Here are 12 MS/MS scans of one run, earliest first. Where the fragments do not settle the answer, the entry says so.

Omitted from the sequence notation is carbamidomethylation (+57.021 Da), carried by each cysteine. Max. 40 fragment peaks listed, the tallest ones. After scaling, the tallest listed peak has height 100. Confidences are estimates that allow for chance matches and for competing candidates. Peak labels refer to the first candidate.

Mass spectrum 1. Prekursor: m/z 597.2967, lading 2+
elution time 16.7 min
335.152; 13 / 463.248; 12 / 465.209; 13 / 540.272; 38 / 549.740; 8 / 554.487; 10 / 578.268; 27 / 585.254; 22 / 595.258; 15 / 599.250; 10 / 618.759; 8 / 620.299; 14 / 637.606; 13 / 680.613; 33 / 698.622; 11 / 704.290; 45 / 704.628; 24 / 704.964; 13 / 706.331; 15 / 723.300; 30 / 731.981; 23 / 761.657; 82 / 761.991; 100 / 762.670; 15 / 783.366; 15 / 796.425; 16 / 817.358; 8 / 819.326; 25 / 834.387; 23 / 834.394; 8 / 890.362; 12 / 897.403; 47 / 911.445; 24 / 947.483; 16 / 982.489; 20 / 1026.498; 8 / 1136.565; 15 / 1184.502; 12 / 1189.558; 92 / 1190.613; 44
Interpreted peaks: y9++ 540.272, y6 796.425, y7 911.445, y8 982.489, y10 1136.565
Best match: GGPADEQTYKK
ID confidence: strong

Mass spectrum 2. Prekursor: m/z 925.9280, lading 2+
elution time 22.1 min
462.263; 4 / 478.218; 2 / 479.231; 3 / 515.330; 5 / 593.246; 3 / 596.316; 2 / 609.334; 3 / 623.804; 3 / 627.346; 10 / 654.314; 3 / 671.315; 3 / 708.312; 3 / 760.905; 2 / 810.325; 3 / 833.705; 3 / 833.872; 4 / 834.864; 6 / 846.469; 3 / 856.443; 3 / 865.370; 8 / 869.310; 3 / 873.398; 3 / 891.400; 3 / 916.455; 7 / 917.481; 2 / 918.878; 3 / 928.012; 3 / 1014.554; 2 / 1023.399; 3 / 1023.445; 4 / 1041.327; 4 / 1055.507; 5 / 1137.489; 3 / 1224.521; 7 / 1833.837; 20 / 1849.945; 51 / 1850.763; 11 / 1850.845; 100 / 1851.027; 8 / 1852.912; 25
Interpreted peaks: y4 478.218, y5 593.246, b6-H2O 609.334, b6 627.346, y16++ 833.872, y8 865.370, y10 1023.445, b11-H2O 1055.507, y11 1137.489, y12 1224.521
Best match: LANNTLSNSASANDSDTR
ID confidence: strong

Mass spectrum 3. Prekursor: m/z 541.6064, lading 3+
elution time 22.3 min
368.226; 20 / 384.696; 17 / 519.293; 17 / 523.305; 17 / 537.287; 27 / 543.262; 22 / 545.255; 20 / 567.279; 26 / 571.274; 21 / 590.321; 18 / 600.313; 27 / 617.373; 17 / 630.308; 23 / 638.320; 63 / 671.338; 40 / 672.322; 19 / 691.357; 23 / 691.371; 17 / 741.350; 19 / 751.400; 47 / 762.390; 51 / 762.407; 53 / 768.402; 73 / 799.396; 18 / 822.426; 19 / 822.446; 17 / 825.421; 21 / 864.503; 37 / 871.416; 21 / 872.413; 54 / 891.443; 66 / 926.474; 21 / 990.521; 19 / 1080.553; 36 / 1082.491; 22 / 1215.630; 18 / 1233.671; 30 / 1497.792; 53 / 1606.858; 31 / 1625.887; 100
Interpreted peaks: y4 567.279, b5 571.274, y5 638.320, b6 672.322, y6 751.400, y7 822.426, b8 872.413
Best match: VNDKNTEAIAEYQK
ID confidence: strong

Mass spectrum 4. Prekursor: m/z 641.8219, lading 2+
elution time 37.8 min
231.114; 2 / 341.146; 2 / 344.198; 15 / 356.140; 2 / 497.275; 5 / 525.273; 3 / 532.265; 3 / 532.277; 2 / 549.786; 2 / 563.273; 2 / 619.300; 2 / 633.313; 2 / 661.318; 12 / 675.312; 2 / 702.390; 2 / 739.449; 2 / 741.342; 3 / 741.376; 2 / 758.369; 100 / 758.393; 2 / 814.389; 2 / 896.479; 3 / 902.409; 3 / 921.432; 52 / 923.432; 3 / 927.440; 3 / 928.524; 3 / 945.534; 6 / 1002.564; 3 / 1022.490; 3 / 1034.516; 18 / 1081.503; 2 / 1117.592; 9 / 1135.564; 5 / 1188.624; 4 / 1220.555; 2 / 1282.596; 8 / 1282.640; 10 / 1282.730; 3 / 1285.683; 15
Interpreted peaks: b2-H2O 231.114, b3-H2O 344.198, a4 497.275, b4 525.273, y4 532.277, prec-NH3++ 633.313, y5 661.318, y6-NH3 741.342, y6 758.369, y7 921.432, y8 1034.516, y9 1135.564, prec 1282.640
Best match: FTIYPEEVER
ID confidence: very strong

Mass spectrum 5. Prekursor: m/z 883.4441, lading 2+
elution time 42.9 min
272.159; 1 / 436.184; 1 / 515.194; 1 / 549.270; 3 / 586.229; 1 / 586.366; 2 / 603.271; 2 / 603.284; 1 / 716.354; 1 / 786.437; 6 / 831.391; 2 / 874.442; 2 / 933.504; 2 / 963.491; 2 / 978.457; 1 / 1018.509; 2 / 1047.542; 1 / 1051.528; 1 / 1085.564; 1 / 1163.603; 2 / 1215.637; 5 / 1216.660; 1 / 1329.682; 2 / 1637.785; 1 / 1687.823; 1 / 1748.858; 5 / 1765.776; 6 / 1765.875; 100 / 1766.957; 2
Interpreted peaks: y5 586.366, b6 603.271, b7 716.354, prec-H2O++ 874.442, y8 963.491, y10 1163.603, y15 1637.785, prec 1765.875
Best match: KNSSADLSFDDLINAR
ID confidence: strong

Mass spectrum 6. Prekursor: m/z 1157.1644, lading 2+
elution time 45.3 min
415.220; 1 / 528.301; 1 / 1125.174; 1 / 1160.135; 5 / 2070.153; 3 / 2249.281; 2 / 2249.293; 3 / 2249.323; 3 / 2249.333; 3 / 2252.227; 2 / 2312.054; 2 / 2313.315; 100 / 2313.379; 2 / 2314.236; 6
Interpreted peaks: b4 415.220, b5 528.301, b19 2070.153, prec 2313.315
Best match: SDVIITPTITKDIVNIM(+15.99)KAPK
ID confidence: weak

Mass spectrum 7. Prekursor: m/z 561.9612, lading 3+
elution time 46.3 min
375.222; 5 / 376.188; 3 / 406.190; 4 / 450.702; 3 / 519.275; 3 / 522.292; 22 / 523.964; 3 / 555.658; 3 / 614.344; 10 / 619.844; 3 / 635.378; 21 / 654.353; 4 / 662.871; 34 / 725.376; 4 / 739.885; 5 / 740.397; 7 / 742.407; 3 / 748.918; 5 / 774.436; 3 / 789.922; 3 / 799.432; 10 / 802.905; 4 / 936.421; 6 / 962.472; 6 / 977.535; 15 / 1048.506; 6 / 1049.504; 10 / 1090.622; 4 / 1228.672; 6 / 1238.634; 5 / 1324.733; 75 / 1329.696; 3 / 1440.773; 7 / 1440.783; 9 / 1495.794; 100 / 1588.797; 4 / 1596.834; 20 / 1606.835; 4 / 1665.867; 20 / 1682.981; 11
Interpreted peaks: y3 375.222, IFD internal 376.188, y4 522.292, y10++ 614.344, y5 635.378, y11-NH3++ 654.353, y11++ 662.871, y13-NH3++ 739.885, y14-H2O++ 789.922, b9 936.421, y8 977.535, b10 1049.504, y9 1090.622, y11 1324.733, y13 1495.794, y14 1596.834
Best match: STGNPHIDNLIFDLK
ID confidence: very strong

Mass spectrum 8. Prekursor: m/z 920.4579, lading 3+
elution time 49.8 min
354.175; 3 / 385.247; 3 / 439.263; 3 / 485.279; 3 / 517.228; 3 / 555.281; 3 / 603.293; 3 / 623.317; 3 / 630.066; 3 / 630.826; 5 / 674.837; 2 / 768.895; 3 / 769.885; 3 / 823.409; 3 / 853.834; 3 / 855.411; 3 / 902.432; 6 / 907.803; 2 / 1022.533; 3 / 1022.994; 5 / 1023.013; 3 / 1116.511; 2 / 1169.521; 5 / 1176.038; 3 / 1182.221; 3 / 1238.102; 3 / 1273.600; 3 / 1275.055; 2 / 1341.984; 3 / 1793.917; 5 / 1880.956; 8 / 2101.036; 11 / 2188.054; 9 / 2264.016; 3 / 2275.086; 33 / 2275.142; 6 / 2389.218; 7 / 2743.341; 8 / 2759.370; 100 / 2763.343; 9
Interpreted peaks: b4-H2O 354.175, b5 485.279, b6-NH3 555.281, y11++ 630.826, y13++ 768.895, y23++ 1238.102, y16 1793.917, y17 1880.956, y19 2101.036, y20 2188.054, y21 2275.086, prec 2759.370
Best match: LGNSISSGYSGTVFEPIDEFKGDIAR
ID confidence: strong

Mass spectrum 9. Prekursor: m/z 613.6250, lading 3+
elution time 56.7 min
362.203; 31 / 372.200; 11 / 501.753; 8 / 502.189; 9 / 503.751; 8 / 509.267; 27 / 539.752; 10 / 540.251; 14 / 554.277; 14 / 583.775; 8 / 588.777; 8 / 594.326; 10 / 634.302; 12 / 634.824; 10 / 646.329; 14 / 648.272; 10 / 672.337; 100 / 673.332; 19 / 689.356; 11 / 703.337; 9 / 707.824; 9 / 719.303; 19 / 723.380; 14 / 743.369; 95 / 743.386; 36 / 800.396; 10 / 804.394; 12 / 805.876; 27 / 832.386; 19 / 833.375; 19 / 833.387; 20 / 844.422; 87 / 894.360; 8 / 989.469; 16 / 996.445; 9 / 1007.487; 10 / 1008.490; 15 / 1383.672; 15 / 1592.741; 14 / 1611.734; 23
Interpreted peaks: y4 362.203, y5 509.267, b6 646.329, y6 672.337, b7 703.337, y13-NH3++ 719.303, y7 743.369, a8 804.394, b8 832.386, b8 13C 833.387, y8 844.422, y9-H2O 989.469, y9 1007.487
Best match: LALSCTGEYTAYFGGTK
ID confidence: very strong

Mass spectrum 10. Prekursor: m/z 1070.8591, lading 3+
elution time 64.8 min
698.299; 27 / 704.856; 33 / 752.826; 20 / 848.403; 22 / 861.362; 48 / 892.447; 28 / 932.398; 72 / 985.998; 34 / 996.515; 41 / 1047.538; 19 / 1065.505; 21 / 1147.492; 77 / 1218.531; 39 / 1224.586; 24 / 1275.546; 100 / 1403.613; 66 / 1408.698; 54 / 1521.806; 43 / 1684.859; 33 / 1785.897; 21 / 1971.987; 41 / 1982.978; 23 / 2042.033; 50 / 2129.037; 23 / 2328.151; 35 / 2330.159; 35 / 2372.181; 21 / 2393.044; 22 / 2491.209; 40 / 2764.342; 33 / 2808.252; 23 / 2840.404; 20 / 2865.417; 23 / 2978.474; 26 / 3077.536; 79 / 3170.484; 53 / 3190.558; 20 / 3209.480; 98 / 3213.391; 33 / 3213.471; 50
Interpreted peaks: y6 698.299, y14++ 752.826, y7 861.362, y8 932.398, y10 1147.492, y11 1218.531, y12 1275.546, y13 1403.613
Best match: LTTPNKTFNTQAIIYTQGASQAYDAYDSK
ID confidence: strong

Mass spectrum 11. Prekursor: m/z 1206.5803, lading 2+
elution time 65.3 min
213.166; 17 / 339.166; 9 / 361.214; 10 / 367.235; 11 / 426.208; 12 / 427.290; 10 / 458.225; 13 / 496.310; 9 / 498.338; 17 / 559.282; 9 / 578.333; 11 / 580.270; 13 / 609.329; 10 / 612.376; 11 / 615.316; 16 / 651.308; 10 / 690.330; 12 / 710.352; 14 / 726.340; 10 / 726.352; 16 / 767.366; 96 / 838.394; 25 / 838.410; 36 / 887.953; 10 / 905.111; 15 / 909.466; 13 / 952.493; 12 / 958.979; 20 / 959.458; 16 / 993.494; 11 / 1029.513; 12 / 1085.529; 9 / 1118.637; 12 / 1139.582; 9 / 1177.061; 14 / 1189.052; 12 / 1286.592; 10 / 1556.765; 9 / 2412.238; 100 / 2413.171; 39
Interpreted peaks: b4 339.166, y3 361.214, b7-H2O 580.270, b8-H2O 651.308, y6 710.352, b9 726.340, y7 767.366, y8 838.410, y23-H2O++ 1085.529, y11 1139.582, y12 1286.592
Best match: (-17.03)-QLGGSATAGLEASM(+15.99)STLAGSFDSVR
ID confidence: strong

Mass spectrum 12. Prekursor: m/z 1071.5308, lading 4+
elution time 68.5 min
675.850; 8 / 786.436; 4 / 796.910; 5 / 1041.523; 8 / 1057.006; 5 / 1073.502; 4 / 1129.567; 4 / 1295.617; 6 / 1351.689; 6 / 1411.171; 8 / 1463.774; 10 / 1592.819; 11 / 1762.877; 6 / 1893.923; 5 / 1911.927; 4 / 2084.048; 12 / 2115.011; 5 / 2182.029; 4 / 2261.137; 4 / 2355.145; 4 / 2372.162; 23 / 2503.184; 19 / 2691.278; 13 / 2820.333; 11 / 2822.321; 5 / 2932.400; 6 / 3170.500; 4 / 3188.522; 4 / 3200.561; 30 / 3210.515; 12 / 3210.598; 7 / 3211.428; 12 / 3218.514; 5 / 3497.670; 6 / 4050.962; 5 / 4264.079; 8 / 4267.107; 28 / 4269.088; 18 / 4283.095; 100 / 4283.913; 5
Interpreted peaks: b12++ 675.850, b7 786.436, b14++ 796.910, b19++ 1057.006, y20++ 1129.567, y23++ 1295.617, b13 1463.774, b14 1592.819, b16-H2O 1762.877, b17-H2O 1893.923, b17 1911.927, y18 2084.048, b20-H2O 2182.029, y21-NH3 2355.145, y21 2372.162, y22 2503.184, y24 2691.278, y25 2820.333, b29-NH3 3200.561, y31 3497.670, prec 4283.095
Best match: TKESLQVYSSNIIETSMNSSPVLYSEVTEIENNKGYTK
ID confidence: strong

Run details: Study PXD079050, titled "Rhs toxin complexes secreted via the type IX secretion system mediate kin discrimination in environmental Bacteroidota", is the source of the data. Sample organism: Chryseobacterium nematophagum. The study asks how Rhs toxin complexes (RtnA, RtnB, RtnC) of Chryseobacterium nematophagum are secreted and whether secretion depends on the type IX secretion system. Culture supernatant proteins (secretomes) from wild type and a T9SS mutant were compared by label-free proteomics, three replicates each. Recorded for this sample: material: culture supernatant (secreted proteins); genotype: wild type; time: overnight culture; extract: TCA precipitation. Enzyme: trypsin. Instrument: timsTOF HT.